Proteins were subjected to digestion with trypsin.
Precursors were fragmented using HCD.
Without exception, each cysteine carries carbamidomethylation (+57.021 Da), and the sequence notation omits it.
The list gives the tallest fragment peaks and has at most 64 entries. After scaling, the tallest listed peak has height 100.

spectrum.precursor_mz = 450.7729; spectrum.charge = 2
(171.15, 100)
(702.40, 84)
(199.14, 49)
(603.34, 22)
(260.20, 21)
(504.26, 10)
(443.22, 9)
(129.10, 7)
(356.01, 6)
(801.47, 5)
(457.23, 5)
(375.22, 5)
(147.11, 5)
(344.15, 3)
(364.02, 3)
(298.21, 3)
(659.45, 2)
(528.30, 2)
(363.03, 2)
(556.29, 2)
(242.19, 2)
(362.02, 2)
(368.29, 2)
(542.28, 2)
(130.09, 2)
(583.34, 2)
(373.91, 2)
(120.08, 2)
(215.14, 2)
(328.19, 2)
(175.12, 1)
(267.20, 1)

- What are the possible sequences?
  VVVVEDIK - 0.99

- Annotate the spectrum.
  147.11 y1+ +K
260.20 y2+ +I
375.22 y3+ +D
504.26 y4+ +E
603.34 y5+ +V
702.40 y6+ +V
801.47 y7+ +V
199.14 b2+ +VV
298.21 b3+ +V
129.10 y1-H2O+
130.09 y1-NH3+
242.19 y2-H2O+
171.15 a2+
328.19 VVE internal
344.15 VED internal
443.22 VVED internal
457.23 VEDI internal

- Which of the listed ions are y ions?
  y1, y2, y3, y4, y5, y6 and y7.

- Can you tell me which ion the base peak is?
  m/z 171.15 is labelled a2+, which refers to the first 2 residues (VV), charge 1+, minus CO.

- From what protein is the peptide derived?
  Transcription elongation factor A N-terminal and central domain-containing protein 2 (TCEANC2, Q96MN5), residues 36 to 43.